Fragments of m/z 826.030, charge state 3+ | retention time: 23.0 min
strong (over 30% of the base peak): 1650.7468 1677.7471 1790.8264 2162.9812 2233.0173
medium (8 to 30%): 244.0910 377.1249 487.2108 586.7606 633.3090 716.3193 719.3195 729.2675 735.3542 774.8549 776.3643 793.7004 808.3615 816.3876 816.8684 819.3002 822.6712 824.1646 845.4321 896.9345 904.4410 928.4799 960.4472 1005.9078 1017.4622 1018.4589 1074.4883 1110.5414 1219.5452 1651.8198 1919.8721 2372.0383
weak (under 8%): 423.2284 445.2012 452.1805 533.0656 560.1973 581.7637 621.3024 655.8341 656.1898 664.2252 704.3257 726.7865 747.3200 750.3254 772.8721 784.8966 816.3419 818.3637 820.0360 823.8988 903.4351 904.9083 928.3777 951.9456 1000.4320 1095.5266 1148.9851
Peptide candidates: {"NEAQNELELSEGSDDNEGIKER": "fairly high"}
Elemental formula: C98H158N30O45
Calculated monoisotopic mass: 2475.0997 Da
Share of listed intensity explained: 34%
Bonds covered: 9 of 21
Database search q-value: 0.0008
Source protein: Biopolymer transport protein ExbB (exbB, P0ABU8)
Residues: 89-110
Protein's organism: Escherichia coli
Measured neutral mass: 2475.068 Da
Order taken from the database: N1-E2, A3-Q4, L9-E11, S13-D15, N16-R22
Ions assigned:
244.09 b2
423.23 y7(2+)
581.76 y10(2+)
774.85 y14(2+)
820.04 precursor-18(3+)
845.43 y7
960.45 y17(2+)
1017.46 y18(2+)
1219.55 y11
1677.75 y15
1790.83 y16
1919.87 y17
2233.02 y20

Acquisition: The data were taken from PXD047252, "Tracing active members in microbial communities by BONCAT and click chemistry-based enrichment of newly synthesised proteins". Organisms in this study: Saccharomyces cerevisiae and Escherichia coli str. K-12 substr. W3110. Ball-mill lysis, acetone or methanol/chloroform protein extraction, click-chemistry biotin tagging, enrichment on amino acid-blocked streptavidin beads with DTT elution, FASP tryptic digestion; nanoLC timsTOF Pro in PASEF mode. The sample: extract: newly synthesised protein eluate (amino acid-blocked streptavidin beads). Protease: trypsin. Instrument = Bruker Daltonics timsTOF series.